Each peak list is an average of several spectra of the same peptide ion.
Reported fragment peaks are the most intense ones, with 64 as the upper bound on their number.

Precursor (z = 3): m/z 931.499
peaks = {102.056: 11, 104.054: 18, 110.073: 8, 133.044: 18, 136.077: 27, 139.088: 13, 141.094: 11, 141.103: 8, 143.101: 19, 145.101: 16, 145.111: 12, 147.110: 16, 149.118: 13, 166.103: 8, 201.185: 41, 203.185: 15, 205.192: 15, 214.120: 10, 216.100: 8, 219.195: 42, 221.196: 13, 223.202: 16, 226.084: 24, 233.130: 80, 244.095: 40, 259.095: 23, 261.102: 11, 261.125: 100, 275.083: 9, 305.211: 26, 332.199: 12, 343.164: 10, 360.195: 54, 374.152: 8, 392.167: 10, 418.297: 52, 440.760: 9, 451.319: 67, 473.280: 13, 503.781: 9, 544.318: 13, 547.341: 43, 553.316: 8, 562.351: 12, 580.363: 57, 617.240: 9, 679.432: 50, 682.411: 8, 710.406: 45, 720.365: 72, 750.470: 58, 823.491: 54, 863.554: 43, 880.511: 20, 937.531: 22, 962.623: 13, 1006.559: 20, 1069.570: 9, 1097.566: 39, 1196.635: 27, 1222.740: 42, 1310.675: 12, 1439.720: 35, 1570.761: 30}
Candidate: (+304.21)-IEYLGGC(+57.02)VNEMPYVLAVEK(+304.21)
Probability: 0.99
Formula: C112[13C]14H202N28[15N]2O36S2
Explained intensity: 74%
Protein: NADH-quinone oxidoreductase subunit C/D (nuoC, P33599)
Organism: Escherichia coli
Stretches of unproven order: P12-Y13
Peak labels: 261.125 = internal-PY, 233.130 = internal-PY-CO, 451.319 = y1, 750.470 = y4, 580.363 = y2, 360.195 = internal-PYV, 823.491 = b4, 418.297 = b1, 679.432 = y3, 710.406 = b3, 547.341 = b2, 863.554 = y5, 1222.740 = y8, 244.095 = internal-NE, 1097.566 = b7, 1439.720 = b10, 1570.761 = b11, 136.077 = immonium Y, 1196.635 = b8, 305.211 = whole tag, 226.084 = internal-NE-H2O, 937.531 = b6, 880.511 = b5, 104.054 = immonium M, 133.044 = immonium C(cam), 544.318 = internal-PYVLA, 473.280 = internal-PYVL, 962.623 = y6, 1310.675 = b9, 562.351 = y2-H2O, 102.056 = immonium E, 214.120 = internal-VN, 343.164 = internal-VNE, 392.167 = internal-MPY, 1069.570 = a7, 275.083 = internal-GGC(+57.02), 374.152 = internal-C(+57.02)VN, 216.100 = internal-NE-CO, 682.411 = a3

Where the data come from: The sample was obtained from Escherichia coli. Method used for fragmentation: HCD.